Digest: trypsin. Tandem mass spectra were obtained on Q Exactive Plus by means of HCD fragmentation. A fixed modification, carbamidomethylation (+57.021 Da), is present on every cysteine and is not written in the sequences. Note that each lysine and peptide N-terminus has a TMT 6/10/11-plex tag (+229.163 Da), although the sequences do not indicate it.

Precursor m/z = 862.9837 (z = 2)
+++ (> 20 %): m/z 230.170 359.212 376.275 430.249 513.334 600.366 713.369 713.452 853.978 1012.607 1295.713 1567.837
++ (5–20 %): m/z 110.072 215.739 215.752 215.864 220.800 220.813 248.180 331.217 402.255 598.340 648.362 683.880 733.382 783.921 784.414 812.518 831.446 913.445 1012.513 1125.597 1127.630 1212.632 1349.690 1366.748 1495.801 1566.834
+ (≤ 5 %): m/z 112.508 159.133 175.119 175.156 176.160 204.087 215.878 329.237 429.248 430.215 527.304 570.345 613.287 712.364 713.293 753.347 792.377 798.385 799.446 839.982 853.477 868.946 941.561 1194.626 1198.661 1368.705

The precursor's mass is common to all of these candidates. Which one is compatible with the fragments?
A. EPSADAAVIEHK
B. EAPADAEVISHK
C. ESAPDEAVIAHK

B: EAPADAEVISHK. In terms of matched b and y ions, the counts are 7 for A, 23 for B and 7 for C.

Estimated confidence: very strong
Fragment annotation:
y1	376.275
y2	513.334
y3	600.366
y4	713.452
y5	812.518
y6	941.561
y7	1012.607
y8	1127.630
y9	1198.661
y10	1295.713
y10(2+)	648.362
y11	1366.748
y11(2+)	683.880
b1	359.212
b2	430.249
b3	527.304
b4	598.340
b5	713.369
b7	913.445
b8	1012.513
b9	1125.597
b10	1212.632
b11	1349.690
b10-18	1194.626
a1	331.217
a2	402.255
a4	570.345
precursor-18(2+)	853.978
imm H	110.072
intact tag	230.170